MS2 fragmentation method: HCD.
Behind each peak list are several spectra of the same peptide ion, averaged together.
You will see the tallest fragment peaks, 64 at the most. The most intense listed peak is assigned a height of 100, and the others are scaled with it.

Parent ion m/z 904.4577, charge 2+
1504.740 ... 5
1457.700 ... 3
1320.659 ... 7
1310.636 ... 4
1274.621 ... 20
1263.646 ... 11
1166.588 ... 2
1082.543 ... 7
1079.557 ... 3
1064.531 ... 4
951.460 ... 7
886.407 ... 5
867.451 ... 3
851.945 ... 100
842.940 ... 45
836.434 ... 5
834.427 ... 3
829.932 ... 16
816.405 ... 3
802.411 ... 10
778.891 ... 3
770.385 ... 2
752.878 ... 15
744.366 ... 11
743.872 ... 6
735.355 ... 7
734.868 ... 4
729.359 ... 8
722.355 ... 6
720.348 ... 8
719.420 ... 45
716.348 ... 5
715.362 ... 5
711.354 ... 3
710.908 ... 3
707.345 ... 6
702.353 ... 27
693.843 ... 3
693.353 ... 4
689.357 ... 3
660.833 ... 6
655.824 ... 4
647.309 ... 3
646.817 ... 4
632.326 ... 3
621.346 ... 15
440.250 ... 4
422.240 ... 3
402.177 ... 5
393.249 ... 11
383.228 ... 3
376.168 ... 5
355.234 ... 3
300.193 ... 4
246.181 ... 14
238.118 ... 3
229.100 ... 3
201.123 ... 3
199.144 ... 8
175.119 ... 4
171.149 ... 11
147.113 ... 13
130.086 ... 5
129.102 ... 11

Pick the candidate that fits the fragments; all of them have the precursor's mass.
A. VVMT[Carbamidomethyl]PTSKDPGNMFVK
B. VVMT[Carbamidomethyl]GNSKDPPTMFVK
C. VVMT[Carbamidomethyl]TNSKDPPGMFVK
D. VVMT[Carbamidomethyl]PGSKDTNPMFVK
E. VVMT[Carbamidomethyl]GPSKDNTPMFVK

E, i.e. VVMT[Carbamidomethyl]GPSKDNTPMFVK. How many b and y ions does each candidate match? 6 for A, 8 for B, 6 for C, 12 for D and 14 for E.

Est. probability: 0.99
Identified fragments: 147.113 = y1, 246.181 = y2, 393.249 = y3, 621.346 = y5, 836.434 = y7, 951.460 = y8, 1079.557 = y9, 1166.588 = y10, 1263.646 = y11, 632.326 = y11^2, 1320.659 = y12, 660.833 = y12^2, 199.144 = b2, 729.359 = b7, 129.102 = y1-H2O, 130.086 = y1-NH3, 711.354 = b7-H2O, 171.149 = a2, 376.168 = internal-PMF